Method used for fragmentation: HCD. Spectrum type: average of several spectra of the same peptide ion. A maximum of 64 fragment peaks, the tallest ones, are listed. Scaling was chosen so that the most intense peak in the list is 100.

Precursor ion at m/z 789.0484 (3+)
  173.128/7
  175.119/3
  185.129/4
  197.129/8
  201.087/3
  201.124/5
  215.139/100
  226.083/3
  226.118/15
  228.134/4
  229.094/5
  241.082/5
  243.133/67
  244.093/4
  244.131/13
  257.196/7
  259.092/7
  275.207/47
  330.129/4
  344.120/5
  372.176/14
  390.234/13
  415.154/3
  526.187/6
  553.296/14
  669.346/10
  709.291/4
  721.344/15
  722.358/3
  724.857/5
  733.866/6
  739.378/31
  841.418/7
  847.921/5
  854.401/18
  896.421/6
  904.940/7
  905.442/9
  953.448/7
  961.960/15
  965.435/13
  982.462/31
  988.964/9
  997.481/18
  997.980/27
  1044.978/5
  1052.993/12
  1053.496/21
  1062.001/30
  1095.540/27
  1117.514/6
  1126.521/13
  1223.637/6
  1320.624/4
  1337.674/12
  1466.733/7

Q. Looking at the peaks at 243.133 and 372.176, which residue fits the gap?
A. Observed difference: 129.043. Matching residue: glutamate (E). Residue mass: 129.043.

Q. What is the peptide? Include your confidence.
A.
- LEEANNDLENKIQDWYDKK, 99%

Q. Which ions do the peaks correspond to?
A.
275.207,y2
390.234,y3
553.296,y4
739.378,y5
854.401,y6
982.462,y7
1095.540,y8
1223.637,y9
1337.674,y10
669.346,y10^2
1466.733,y11
733.866,y11^2
847.921,y13^2
904.940,y14^2
961.960,y15^2
997.481,y16^2
1062.001,y17^2
1126.521,y18^2
243.133,b2
372.176,b3
257.196,y2-H2O
965.435,y7-NH3
724.857,y11-H2O^2
896.421,y14-NH3^2
953.448,y15-NH3^2
988.964,y16-NH3^2
1052.993,y17-H2O^2
1053.496,y17-NH3^2
1117.514,y18-H2O^2
215.139,a2
201.087,int(EA)
226.083,int(EN-H2O)
229.094,int(NN)
241.082,int(EE-H2O)
244.093,int(EN)
244.131,int(DK)
259.092,int(EE)
330.129,int(EEA)
344.120,int(NND)
415.154,int(ANND)
905.442,y14^2 isotope
997.980,y16^2 isotope

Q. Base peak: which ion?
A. The peak at m/z 215.139 belongs to a2, i.e. the first 2 residues (LE), charge 1+, minus CO.

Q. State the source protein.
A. Keratin, type I cytoskeletal 9 (KRT9, P35527), residues 174 to 192.

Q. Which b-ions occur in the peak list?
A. b2 and b3.